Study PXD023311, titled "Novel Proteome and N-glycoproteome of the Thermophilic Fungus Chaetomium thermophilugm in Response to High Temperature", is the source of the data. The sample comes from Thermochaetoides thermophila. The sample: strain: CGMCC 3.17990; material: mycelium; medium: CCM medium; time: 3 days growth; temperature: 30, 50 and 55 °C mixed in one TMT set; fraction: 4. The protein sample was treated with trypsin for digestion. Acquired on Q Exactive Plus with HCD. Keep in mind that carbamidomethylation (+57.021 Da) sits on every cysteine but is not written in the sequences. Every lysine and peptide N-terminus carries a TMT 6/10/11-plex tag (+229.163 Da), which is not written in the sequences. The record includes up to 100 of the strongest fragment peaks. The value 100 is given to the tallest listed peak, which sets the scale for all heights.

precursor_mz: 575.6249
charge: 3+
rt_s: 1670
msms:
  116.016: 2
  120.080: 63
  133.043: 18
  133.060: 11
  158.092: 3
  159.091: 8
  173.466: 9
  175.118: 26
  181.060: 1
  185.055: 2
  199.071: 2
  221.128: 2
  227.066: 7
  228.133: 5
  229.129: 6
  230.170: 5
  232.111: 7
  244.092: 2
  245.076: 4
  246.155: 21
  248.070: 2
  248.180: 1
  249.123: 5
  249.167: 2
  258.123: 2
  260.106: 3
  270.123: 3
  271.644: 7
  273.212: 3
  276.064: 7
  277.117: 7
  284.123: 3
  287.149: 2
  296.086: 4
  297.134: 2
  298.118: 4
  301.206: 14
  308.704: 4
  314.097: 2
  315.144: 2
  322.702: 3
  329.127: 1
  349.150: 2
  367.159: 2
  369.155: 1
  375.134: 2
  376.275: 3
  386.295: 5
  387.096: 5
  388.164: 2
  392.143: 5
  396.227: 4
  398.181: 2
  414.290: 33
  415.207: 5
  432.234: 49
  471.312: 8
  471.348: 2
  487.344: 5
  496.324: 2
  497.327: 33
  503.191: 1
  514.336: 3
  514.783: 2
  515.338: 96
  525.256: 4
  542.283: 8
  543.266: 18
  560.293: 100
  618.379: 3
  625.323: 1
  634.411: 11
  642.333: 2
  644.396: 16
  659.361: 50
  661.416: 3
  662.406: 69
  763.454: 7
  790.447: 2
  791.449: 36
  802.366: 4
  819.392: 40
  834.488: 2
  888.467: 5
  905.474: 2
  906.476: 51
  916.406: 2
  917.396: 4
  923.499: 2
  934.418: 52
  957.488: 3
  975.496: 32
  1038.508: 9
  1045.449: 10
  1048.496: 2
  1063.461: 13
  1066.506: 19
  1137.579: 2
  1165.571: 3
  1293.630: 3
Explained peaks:
| m/z | ion |
|---|---|
| 175.118 | y1+ +R |
| 246.155 | y2+ +A |
| 432.234 | y3+ +W |
| 560.293 | y4+ +Q |
| 659.361 | y5+ +V |
| 819.392 | y6+ +C |
| 934.418 | y7+ +D |
| 1063.461 | y8+ +E |
| 301.206 | b1+ +A |
| 414.290 | b2+ +L |
| 515.338 | b3+ +T |
| 662.406 | b4+ +F |
| 791.449 | b5+ +E |
| 906.476 | b6+ +D |
| 1066.506 | b7+ +C |
| 1165.571 | b8+ +V |
| 1293.630 | b9+ +Q |
| 158.092 | y1-NH3+ |
| 229.129 | y2-NH3+ |
| 415.207 | y3-NH3+ |
| 542.283 | y4-H2O+ |
| 543.266 | y4-NH3+ |
| 642.333 | y5-NH3+ |
| 802.366 | y6-NH3+ |
| 916.406 | y7-H2O+ |
| 917.396 | y7-NH3+ |
| 1045.449 | y8-H2O+ |
| 497.327 | b3-H2O+ |
| 644.396 | b4-H2O+ |
| 888.467 | b6-H2O+ |
| 1048.496 | b7-H2O+ |
| 273.212 | a1+ |
| 386.295 | a2+ |
| 487.344 | a3+ |
| 634.411 | a4+ |
| 763.454 | a5+ |
| 1038.508 | a7+ |
| 1137.579 | a8+ |
| 221.128 | int TF-CO |
| 227.066 | int ED-H2O |
| 228.133 | int VQ |
| 232.111 | int CV-CO |
| 245.076 | int ED |
| 248.070 | int DC-CO |
| 249.123 | int TF |
| 258.123 | int WA |
| 260.106 | int CV |
| 276.064 | int DC |
| 277.117 | int FE |
| 287.149 | int QW-CO |
| 315.144 | int QW |
| 375.134 | int DCV |
| 388.164 | int CVQ |
| 392.143 | int FED |
| 503.191 | int DCVQ |
| 120.080 | imm. F |
| 133.043 | imm. C(cam) |
| 159.091 | imm. W |
| 230.170 | cleaved tag |
Sequence: ALTFEDCVQWAR
Estimated confidence: almost certain
Close rivals: none
Modified residues: only the fixed ones; Molecular formula: C74[13C]4H118N19[15N]O22S; Calculated monoisotopic mass: 1723.8555 Da; Matched intensity: 87%; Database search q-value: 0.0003; Taxon: Chaetomium thermophilum; Neutral mass: 1723.853 Da